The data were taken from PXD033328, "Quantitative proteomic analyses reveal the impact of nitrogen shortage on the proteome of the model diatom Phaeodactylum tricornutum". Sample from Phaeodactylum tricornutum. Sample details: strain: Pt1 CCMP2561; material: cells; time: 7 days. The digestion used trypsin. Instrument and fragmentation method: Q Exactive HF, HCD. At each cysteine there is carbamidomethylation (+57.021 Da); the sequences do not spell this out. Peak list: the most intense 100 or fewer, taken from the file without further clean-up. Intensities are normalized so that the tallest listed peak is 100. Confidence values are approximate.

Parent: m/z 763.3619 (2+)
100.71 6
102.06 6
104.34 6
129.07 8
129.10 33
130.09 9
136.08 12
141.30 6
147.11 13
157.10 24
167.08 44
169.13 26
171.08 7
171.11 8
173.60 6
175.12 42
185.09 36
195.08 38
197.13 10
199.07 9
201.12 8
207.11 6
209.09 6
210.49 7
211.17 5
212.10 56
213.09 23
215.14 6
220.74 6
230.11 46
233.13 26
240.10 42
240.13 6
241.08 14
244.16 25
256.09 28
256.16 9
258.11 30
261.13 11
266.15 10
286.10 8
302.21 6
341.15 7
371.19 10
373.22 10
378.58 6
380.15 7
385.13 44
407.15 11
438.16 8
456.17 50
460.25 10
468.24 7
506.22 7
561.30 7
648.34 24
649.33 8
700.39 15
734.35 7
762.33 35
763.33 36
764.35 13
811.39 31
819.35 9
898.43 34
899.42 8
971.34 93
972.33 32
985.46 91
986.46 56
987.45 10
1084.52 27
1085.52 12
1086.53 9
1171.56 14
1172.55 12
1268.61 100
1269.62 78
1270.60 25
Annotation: 175.12 (y1), 373.22 (y3), 460.25 (y4), 561.30 (y5), 648.34 (y6), 811.39 (y7), 898.43 (y8), 985.46 (y9), 1084.52 (y10), 1171.56 (y11), 1268.61 (y12), 258.11 (b2), 240.10 (b2-H2O), 241.08 (b2-NH3), 230.11 (a2), 371.19 (int. PSVS), 102.06 (Imm-E), 136.08 (Imm-Y), 986.46 (y9 iso1), 1085.52 (y10 iso1), 1086.53 (y10 iso2), 1269.62 (y12 iso1)
Interpretation: QEPSVSSYSTSPTR
Assignment confidence: 99%
Not ruled out: none
Modifications: none
Monoisotopic mass: 1524.7056 Da
Mass error: +2.4 ppm
Matched intensity: 42%
Source protein: Heterogeneous nuclear ribonucleoprotein Q acidic domain-containing protein (PTTT1_LOCUS44800, A0A8J9TKT4)
Location: 90-103
Taxon: Phaeodactylum tricornutum
Neutral mass: 1524.709 Da